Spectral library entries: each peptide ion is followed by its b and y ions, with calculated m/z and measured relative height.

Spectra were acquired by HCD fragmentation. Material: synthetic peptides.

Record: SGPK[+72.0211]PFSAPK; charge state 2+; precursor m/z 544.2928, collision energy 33
145.061 54 b2
147.113 59 y1
242.114 51 b3
244.166 329 y2
315.203 52 y3
402.235 66 y4
423.740 24 y7²⁺
442.230 72 b4
472.266 665 y8²⁺
500.777 116 y9²⁺
549.303 26 y5
646.356 999 y6
773.383 7 b7
844.420 10 b8
846.472 152 y7
943.525 116 y8
1000.546 13 y9

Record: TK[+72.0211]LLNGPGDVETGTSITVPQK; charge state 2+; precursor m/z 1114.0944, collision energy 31
147.113 25 y1
275.171 33 y2
302.171 463 b2
372.224 999 y3
415.255 581 b3
471.293 59 y4
528.339 131 b4
572.340 68 y5
580.812 6 y11²⁺
642.382 55 b5
685.424 25 y6
699.404 88 b6
716.370 6 y14²⁺
764.896 24 y15²⁺
772.456 2 y7
793.407 15 y16²⁺
796.456 4 b7
853.478 9 b8
873.504 10 y8
930.525 52 y9
963.513 18 y19²⁺
968.505 4 b9
1031.573 73 y10
1067.573 8 b10
1160.616 100 y11
1259.684 27 y12
1354.685 2 b13
1431.733 9 y14
1528.785 55 y15
1542.765 4 b15
1585.807 90 y16
1655.849 4 b16
1699.850 39 y17
1812.934 21 y18
1926.018 13 y19

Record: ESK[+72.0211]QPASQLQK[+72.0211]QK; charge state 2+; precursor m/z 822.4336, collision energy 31
147.113 48 y1
217.082 12 b2
275.171 58 y2
357.177 1 b6²⁺
417.198 246 b3
466.264 8 y7²⁺
475.287 115 y3
545.257 40 b4
550.309 86 y9²⁺
603.346 108 y4
642.309 1 b5
713.346 10 b6
714.396 3 y11²⁺
716.430 102 y5
800.378 4 b7
844.489 37 y6
928.437 4 b8
931.521 150 y7
1002.558 47 y8
1041.521 7 b9
1099.611 999 y9
1227.669 33 y10

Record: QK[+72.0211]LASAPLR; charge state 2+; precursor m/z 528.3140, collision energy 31
175.119 684 y1
272.166 289 y5²⁺
288.203 285 y2
329.182 470 b2
385.256 322 y3
442.266 128 b3
456.293 304 y4
464.285 33 y8²⁺
513.303 48 b4
543.325 703 y5
614.362 980 y6
671.372 62 b6
727.446 999 y7
768.425 7 b7
881.509 9 b8
927.562 62 y8

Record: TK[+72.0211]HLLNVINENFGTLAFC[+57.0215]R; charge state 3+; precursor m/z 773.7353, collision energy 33
175.119 999 y1
439.230 259 b3
665.398 139 b5
779.441 444 b6
824.408 173 y7
878.509 693 b7
1234.679 159 b10

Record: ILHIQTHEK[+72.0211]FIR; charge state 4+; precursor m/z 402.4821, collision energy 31
144.605 3 y2²⁺
175.119 297 y1
182.621 2 b3²⁺
227.175 33 b2
281.833 10 b7³⁺
288.203 170 y2
318.197 12 y4²⁺
364.234 115 b3
382.719 27 y5²⁺
415.231 18 y9³⁺
435.271 117 y3
451.248 58 y6²⁺
460.918 999 y10³⁺
477.318 8 b4
478.270 7 b11³⁺
486.767 6 b8²⁺
498.612 572 y11³⁺
501.772 101 y7²⁺
565.801 55 y8²⁺
586.825 22 b9²⁺
605.377 4 b5
622.343 589 y9²⁺
635.388 65 y4
690.873 83 y10²⁺
706.425 5 b6
747.415 3 y11²⁺
764.430 235 y5
901.489 56 y6
1002.537 88 y7
1130.595 9 y8
1243.679 4 y9

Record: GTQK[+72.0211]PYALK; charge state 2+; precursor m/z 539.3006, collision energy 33
147.113 357 y1
159.076 109 b2
244.129 10 b4²⁺
260.197 229 y2
287.135 37 b3
296.179 12 y5²⁺
331.234 175 y3
396.237 16 y6²⁺
460.266 39 y7²⁺
487.251 61 b4
494.297 79 y4
510.790 7 y8²⁺
591.350 999 y5
791.466 403 y6
818.404 17 b7
919.525 103 y7

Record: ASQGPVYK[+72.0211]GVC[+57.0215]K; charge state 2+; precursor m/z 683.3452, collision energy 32
147.113 236 y1
159.076 271 b2
287.135 66 b3
344.156 329 b4
441.209 13 b5
463.233 150 y4
540.278 165 b6
540.281 507 y9²⁺
610.292 2 b11²⁺
703.341 13 b7
903.457 13 b8
925.481 19 y7
960.479 4 b9
1059.547 14 b10
1079.555 999 y9
1207.614 2 y10

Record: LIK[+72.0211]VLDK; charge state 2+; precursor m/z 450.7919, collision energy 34
147.113 417 y1
227.175 126 b2
262.140 384 y2
337.708 40 y5²⁺
375.224 627 y3
394.250 35 y6²⁺
427.292 156 b3
474.292 402 y4
526.360 54 b4
674.408 999 y5
787.492 336 y6